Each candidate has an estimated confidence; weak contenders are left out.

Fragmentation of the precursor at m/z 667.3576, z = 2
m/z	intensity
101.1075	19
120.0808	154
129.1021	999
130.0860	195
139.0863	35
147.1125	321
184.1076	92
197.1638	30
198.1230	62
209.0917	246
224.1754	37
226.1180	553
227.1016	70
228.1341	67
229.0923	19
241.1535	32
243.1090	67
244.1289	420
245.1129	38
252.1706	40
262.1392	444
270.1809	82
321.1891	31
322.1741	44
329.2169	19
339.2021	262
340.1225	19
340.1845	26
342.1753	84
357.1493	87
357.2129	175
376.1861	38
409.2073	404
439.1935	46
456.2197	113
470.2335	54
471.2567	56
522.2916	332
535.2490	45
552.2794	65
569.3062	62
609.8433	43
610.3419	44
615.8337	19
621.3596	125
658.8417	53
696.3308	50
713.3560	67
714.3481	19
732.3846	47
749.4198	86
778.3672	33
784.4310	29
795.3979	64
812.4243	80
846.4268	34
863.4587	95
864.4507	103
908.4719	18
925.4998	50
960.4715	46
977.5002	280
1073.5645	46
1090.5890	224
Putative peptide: DKLNNQVLFDK (prob. 99%)
Mods: none; Molecular formula: C59H96N16O19; Precursor mass error: -2.3 ppm; Explained intensity: 85%; Bonds covered: 10 of 10; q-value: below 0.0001; Source protein: Small ribosomal subunit protein eS25 (RpS25, P48588); Protein positions: 41-51
Peak assignments: 101.1075 immonium K; 120.0808 immonium F; 129.1021 y1-H2O+; 130.0860 y1-NH3+; 147.1125 y1+; 226.1180 b2-H2O+; 227.1016 b2-NH3+; 228.1341 int. LN; 229.0923 int. NN; 243.1090 int. NQ; 244.1289 b2+; 245.1129 y2-NH3+; 262.1392 y2+; 329.2169 a3+; 339.2021 b3-H2O+; 340.1845 b3-NH3+; 342.1753 int. LNN; 357.1493 int. NNQ; 357.2129 b3+; 376.1861 int. LFD; 409.2073 y3+; 456.2197 int. NNQV; 470.2335 int. LNNQ; 471.2567 b4+; 522.2916 y4+; 609.8433 y10++; 610.3419 y10++ isotope; 621.3596 y5+; 658.8417 prec-NH3++; 696.3308 b6-NH3+; 713.3560 b6+; 732.3846 y6-NH3+; 749.4198 y6+; 784.4310 a7+; 795.3979 b7-NH3+; 812.4243 b7+; 846.4268 y7-NH3+; 863.4587 y7+; 925.4998 b8+; 960.4715 y8-NH3+; 977.5002 y8+; 1073.5645 y9-NH3+; 1090.5890 y9+

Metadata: Sample organism: Drosophila melanogaster. Peptides were produced with trypsin as the protease. Mass spectrometer Q Exactive, fragmentation HCD.